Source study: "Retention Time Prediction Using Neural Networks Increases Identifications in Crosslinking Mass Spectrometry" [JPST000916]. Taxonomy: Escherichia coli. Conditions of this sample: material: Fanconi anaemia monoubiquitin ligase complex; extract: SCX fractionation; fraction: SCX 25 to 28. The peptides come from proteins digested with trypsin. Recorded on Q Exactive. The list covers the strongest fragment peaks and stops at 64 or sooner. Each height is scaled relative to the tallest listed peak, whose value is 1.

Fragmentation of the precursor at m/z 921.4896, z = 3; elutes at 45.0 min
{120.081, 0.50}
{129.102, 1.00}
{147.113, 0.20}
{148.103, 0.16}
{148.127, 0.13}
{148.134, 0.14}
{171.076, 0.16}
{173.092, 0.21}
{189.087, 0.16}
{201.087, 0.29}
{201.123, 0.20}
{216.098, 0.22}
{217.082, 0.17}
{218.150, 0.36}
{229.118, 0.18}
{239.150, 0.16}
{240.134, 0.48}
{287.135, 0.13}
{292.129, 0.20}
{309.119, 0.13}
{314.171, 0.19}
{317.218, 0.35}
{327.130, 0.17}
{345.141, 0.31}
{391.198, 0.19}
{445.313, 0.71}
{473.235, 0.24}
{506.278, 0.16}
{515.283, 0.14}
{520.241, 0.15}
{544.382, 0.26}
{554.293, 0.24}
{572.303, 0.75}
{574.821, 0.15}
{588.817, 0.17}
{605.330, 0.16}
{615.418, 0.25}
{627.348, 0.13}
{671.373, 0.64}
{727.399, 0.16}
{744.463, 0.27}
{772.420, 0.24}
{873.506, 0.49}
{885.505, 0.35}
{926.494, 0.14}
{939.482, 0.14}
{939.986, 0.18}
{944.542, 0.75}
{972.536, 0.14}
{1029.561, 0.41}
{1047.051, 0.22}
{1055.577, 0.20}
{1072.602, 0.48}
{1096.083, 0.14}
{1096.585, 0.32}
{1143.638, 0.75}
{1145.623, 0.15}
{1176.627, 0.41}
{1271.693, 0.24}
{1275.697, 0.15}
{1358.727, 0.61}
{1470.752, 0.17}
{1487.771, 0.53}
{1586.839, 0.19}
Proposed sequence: TDQKVVTLSGFVESQAQAEEAVKVAK
Est. probability: 99%
Lower-ranked matches: nothing close
Calculated monoisotopic mass: 2761.4498 Da | Share of listed intensity explained: 86% | Bond coverage: 24 of 25 | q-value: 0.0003 | Protein match: Osmotically-inducible protein Y (osmY, P0AFH8) | Residues: 82-107 | Protein's organism: Escherichia coli | Residues whose order the peaks leave open: T1-D2
Explained peaks: 129.10 (y1-H2O); 572.30 (b5); 1143.64 (y11); 944.54 (y9); 445.31 (y4); 671.37 (b6); 1358.73 (y13); 1487.77 (y14); 120.08 (imm(F)); 873.51 (y8); 1072.60 (y10); 1176.63 (b11); 1029.56 (b10); 218.15 (y2); 317.22 (y3); 885.51 (b8); 1096.59 (y21 2+ isotope); 345.14 (b3); 201.09 (int. AE); 744.46 (y7); 544.38 (y5); 615.42 (y6); 554.29 (b5-H2O); 473.24 (b4); 772.42 (b7); 1271.69 (y12); 216.10 (int. SQ); 173.09 (int. AE-CO); 147.11 (y1); 201.12 (y2-NH3); 292.13 (int. SGF); 1055.58 (y10-NH3); 391.20 (int. SGFV); 1586.84 (y15); 229.12 (int. VE); 939.99 (y18 2+ isotope); 327.13 (b3-H2O); 217.08 (b2); 588.82 (b11 2+); 1470.75 (y14-NH3); 189.09 (a2); 506.28 (b10-H2O 2+); 1145.62 (y22 2+); 1275.70 (b12); 515.28 (b10 2+); 939.48 (y18 2+); 972.54 (b9); 1096.08 (y21 2+); 627.35 (y12-H2O 2+); 287.14 (int. SQA)